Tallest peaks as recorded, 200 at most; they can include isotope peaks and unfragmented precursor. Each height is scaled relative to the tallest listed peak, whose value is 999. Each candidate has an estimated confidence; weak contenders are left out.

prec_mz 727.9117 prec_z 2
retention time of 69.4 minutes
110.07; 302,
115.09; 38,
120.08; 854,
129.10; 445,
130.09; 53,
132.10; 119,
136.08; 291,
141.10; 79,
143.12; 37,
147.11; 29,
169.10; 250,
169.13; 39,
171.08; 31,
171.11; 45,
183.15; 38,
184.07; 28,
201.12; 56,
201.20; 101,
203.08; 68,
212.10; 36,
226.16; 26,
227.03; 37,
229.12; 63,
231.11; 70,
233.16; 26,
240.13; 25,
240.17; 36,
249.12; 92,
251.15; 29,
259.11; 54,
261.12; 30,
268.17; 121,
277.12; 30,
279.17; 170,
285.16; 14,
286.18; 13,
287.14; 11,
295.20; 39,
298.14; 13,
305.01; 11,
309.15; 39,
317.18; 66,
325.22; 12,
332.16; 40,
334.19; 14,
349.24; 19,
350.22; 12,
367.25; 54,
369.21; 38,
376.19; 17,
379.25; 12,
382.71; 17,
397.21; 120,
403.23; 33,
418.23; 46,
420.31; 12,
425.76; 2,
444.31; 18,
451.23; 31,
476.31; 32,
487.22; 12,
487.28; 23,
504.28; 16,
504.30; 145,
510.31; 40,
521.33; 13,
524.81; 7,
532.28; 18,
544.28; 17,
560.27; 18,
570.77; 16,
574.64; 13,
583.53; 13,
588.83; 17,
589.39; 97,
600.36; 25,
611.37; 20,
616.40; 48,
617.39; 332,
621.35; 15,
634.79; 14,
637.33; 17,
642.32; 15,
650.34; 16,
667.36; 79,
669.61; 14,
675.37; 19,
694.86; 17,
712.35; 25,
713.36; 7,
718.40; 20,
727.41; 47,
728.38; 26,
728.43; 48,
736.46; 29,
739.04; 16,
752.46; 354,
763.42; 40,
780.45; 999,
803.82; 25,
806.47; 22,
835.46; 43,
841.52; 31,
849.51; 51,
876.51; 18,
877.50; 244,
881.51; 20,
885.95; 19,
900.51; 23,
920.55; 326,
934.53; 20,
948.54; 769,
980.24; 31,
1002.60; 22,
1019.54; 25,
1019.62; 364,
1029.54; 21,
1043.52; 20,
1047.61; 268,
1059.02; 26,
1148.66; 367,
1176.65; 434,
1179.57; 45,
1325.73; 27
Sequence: LPRHIYPAVEFL
Probability: 99%
Calculated mass: 1453.8082 Da | Mass error: +0.5 ppm | Share of listed intensity explained: 76% | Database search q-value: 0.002 | Species: Homo sapiens | Residues the ladder does not order: L1-R3
Interpreted peaks: 110.07 = H immonium, 120.08 = F immonium, 132.10 = y1+, 136.08 = Y immonium, 141.10 = internal PA-CO, 143.12 = internal AV-CO, 169.10 = internal PA, 171.11 = internal AV, 183.15 = a2+, 201.12 = internal VE-CO, 229.12 = internal VE, 249.12 = internal EF-CO, 251.15 = internal HI, 259.11 = internal EF-H2O, 261.12 = internal YP, 268.17 = internal PAV, 277.12 = internal EF, 279.17 = y2+, 332.16 = internal YPA, 349.24 = b3-H2O+, 350.22 = b3-NH3+, 367.25 = b3+, 376.19 = internal VEF, 397.21 = internal PAVE, 476.31 = a4+, 487.28 = b4-NH3+, 504.30 = b4+, 544.28 = internal PAVEF, 588.83 = b10++, 589.39 = a5+, 600.36 = b5-NH3+, 617.39 = b5+, 667.36 = internal PRHIY, 675.37 = y6+, 752.46 = a6+, 763.42 = b6-NH3+, 780.45 = b6+, 849.51 = a7+, 877.50 = b7+, 920.55 = a8+, 948.54 = b8+, 1019.62 = a9+, 1047.61 = b9+, 1148.66 = a10+, 1176.65 = b10+

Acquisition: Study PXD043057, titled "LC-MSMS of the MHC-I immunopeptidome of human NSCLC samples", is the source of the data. The biological source of the sample is Homo sapiens. Recorded for this sample: material: lung tumor tissue; clinical group: non-small cell lung carcinoma; extract: MHC class I immunoprecipitation (W6/32), eluted peptides. The experiment did not involve protease digestion of the sample. Source instrument: orbitrap.